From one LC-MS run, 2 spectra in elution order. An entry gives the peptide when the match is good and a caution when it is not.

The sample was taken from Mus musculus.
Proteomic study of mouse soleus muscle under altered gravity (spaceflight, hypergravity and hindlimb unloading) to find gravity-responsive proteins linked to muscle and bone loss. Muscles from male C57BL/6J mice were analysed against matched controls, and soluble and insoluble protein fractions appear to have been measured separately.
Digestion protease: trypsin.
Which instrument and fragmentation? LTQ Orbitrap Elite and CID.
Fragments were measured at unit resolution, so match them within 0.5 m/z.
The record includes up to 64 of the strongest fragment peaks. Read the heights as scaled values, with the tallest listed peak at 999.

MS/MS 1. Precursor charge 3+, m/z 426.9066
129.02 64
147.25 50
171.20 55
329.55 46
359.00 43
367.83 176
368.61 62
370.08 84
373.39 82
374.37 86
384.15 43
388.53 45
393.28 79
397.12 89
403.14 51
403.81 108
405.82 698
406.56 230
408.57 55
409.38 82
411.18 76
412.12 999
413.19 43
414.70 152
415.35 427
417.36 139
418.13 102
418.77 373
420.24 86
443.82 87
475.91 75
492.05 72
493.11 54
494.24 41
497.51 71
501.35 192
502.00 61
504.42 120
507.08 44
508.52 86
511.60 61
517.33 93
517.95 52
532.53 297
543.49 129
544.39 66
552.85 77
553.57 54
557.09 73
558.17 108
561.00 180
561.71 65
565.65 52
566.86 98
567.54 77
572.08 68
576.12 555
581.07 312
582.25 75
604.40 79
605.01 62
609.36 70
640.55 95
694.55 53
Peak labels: y1 +K at 147.25, y3 +FV at 393.28, y7++ at 412.12, y8++ +K(cam) at 504.42, y9++ +I at 561.00, y9+++ at 374.37, y10++ +S at 604.40, b8++ at 443.82, b9++ +F at 517.33, b10++ +V at 566.86, b9-H2O++ or y4 at 508.52
Putative peptide: ASIK(cam)KGEDFVK
Certainty: uncertain, 40%
Close rivals: ASIKK(cam)GEDFVK - outside chance, 30%; ASIKKGE(cam)DFVK - outside chance, 5%

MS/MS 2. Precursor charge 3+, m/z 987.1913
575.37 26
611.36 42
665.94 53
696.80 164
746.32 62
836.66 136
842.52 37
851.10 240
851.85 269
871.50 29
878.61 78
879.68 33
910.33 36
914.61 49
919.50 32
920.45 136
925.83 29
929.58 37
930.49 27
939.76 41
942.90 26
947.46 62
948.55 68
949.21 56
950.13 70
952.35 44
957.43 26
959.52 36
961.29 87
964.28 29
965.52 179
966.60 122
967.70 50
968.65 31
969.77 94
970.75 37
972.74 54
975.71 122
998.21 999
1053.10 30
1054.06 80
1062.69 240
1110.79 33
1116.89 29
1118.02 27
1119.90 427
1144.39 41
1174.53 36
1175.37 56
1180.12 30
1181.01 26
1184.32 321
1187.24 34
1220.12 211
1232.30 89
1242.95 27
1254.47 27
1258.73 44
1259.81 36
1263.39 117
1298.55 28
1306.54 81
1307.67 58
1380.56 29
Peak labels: y15++ at 851.85, y18++ +PPV at 998.21, y20++ +NE at 1119.90, y21++ +E at 1184.32, y22++ +A at 1220.12, y23++ +S at 1263.39, y25++ +FS at 1380.56, b8 at 836.66, b9 +E at 965.52, b12 +PPV at 1258.73, b9-NH3 at 948.55, b10 or y19++ at 1062.69, b9 iso1 at 966.60, b12 iso1 at 1259.81
Putative peptide: SLFSSAENEPPVPLVGNWRPPQ(deam)PVKGR
Certainty: uncertain, 55%
Close rivals: SLFSSAENEPPVPLVGN(deam)WRPPQPVKGR - outside chance, 30%